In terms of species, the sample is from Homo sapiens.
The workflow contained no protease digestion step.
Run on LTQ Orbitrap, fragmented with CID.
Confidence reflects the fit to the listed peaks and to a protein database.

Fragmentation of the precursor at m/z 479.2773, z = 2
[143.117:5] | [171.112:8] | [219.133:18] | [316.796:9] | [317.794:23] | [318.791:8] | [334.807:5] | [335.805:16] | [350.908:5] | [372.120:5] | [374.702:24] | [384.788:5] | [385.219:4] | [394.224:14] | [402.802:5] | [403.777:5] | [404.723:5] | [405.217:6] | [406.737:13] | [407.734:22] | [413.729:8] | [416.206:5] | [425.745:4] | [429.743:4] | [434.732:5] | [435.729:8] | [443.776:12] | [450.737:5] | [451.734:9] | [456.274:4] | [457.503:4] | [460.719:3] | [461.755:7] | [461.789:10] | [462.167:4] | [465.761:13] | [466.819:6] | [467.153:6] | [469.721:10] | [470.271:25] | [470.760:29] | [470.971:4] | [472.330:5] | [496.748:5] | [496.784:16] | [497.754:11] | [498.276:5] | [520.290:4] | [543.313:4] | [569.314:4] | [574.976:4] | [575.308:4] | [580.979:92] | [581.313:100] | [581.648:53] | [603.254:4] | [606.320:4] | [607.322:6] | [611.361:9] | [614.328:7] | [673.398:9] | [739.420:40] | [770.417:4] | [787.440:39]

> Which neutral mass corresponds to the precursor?
The value is 956.540 Da, the product of (m/z − 1.00728) and 2.

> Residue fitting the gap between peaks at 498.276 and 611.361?
Peak-to-peak difference 113.085; matches leucine or isoleucine (L/I), residue mass 113.084.

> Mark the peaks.
- a2+, 143.117
- b2+, 171.112
- y2+, 219.133
- y7-H2O++, 385.219
- y7++, 394.224
- b8-H2O++, 404.723
- b8-NH3++, 405.217
- b8++, 413.729
- y8++, 429.743
- precursor-H2O++, 470.271
- precursor-NH3++, 470.760
- b5+, 498.276
- b6+, 611.361
- y6+, 673.398
- b7+, 739.420
- y7-NH3+, 770.417
- y7+, 787.440

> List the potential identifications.
VANGRIQSL
Conf.: fairly high, 95%

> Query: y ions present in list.
y2, y6, y7 and y8.